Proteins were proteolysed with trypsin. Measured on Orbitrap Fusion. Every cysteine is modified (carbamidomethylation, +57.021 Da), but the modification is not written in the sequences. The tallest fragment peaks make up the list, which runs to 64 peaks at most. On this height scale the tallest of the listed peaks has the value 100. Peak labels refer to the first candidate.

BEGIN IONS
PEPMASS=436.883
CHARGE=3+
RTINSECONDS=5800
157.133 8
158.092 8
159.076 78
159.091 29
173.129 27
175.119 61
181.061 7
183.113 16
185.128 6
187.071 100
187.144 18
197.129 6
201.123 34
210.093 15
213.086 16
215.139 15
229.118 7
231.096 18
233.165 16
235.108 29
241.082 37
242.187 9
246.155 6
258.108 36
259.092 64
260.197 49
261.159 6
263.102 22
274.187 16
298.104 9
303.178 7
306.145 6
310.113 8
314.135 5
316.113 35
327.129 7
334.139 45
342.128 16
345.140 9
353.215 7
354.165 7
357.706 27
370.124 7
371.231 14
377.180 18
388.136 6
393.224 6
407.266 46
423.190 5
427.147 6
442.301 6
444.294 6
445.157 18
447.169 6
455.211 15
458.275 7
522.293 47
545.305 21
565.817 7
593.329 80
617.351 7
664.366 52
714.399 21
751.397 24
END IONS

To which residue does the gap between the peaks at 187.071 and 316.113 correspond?
Spacing 129.042 -> glutamate (E), residue mass 129.043.

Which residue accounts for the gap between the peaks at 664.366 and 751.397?
The gap equals 87.031 and corresponds to serine (S), which has a residue mass of 87.032.

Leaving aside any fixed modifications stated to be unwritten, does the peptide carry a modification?
No modifications to list.

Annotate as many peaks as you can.
260.20,y2+ +LK
407.27,y3+ +F
522.29,y4+ +D
593.33,y5+ +A
664.37,y6+ +A
751.40,y7+ +S
187.07,b2+ +GE
316.11,b3+ +E
445.16,b4+ +E
242.19,y2-H2O+
298.10,b3-H2O+
427.15,b4-H2O+
159.08,a2+
258.11,AAD internal
334.14,ADF internal
345.14,SAAD internal
370.12,EEE-H2O internal
388.14,EEE internal

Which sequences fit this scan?
GEEELSAADFLK
Confidence: near certain